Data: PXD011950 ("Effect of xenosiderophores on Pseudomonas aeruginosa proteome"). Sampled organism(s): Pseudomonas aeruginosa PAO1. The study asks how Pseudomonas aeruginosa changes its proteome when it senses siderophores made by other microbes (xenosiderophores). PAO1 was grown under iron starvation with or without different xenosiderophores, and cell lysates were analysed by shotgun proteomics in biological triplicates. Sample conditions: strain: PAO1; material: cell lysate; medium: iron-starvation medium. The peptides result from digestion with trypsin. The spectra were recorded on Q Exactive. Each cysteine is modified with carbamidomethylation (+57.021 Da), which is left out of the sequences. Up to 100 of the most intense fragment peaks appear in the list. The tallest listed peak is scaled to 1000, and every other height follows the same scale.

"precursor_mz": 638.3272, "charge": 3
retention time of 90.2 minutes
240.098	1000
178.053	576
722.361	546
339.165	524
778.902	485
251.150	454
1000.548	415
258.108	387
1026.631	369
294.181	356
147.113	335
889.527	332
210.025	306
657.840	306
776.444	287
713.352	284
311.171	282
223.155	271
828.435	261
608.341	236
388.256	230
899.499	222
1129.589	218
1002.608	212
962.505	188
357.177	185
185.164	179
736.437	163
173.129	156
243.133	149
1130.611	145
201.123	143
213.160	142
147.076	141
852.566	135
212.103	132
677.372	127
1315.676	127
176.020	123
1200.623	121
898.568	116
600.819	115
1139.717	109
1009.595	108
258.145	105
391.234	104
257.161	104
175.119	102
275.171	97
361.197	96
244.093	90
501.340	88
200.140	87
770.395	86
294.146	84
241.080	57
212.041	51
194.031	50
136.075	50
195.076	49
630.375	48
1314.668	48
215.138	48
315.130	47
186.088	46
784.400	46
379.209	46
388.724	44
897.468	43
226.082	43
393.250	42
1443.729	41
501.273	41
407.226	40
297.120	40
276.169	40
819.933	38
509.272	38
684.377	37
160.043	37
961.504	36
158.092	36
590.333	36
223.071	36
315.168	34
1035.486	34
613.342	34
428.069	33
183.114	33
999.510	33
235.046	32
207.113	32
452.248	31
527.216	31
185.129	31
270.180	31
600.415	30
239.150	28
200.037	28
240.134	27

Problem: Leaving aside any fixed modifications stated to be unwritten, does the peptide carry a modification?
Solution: Negative.

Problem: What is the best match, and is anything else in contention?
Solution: {"EQVLENAETYKSQVFK": "99%"}

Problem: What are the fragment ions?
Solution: 136.075: immonium Y, 147.113: y(1), 158.092: internal NA-28, 185.164: internal VL-28, 186.088: internal NA, 213.160: internal VL, 215.138: internal LE-28, 226.082: internal EN-18, 240.098: b(2)-18, 241.080: b(2)-17, 243.133: internal LE, 244.093: internal EN, 258.108: b(2), 276.169: y(2)-18, 294.181: y(2), 297.120: internal ENA-18, 315.130: internal ENA, 315.168: internal SQV, 339.165: b(3)-18, 357.177: b(3), 393.250: y(3), 452.248: b(4)-18, 590.333: y(5)-18, 600.819: y(10)^2+, 608.341: y(5), 657.840: y(11)^2+, 713.352: b(6), 722.361: y(12)^2+, 736.437: y(6), 770.395: y(13)-17^2+, 778.902: y(13)^2+, 828.435: y(14)^2+, 899.499: y(7), 1000.548: y(8), 1129.589: y(9), 1200.623: y(10), 1314.668: y(11)
Apparently also in the isolation window: HLQANLVILQK (2+, m/z 638.89): 251.150: b(2), 275.171: y(2), 379.209: b(3), 388.256: y(3), 501.340: y(4), 677.372: b(6), 776.444: b(7), 889.527: b(8), 898.568: y(8), 1002.608: b(9), 1026.631: y(9), 1139.717: y(10)